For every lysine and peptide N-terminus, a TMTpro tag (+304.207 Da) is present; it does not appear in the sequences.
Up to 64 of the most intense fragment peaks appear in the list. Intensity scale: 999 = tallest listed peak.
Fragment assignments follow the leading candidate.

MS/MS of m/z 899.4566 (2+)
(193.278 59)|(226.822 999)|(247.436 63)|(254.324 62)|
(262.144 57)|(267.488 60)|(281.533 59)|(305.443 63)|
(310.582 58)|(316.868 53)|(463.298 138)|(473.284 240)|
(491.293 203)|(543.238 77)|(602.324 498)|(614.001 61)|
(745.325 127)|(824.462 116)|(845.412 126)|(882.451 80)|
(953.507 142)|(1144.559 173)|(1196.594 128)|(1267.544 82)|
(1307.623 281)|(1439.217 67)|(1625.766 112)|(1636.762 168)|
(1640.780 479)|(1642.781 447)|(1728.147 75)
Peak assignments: a1 at 463.30 | y5 at 473.28 | b1 at 491.29 | y6 at 602.32 | b4 at 824.46 | y8 at 845.41 | b5 at 953.51 | y11 at 1144.56 | b7 at 1196.59 | y12 at 1307.62
Call: WYGLEQDEGALGR (prob. 0.99)
PTMs: only the fixed ones
Formula: C74[13C]7H121N19[15N]2O25
Calculated mass: 1796.9018 Da
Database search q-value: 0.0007
Measured neutral mass: 1796.899 Da
Stretches of unproven order: G3-L4, Q6-D7, G9-R13

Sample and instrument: The proteins underwent trypsin digestion. What were the spectra measured on? Orbitrap Fusion Lumos.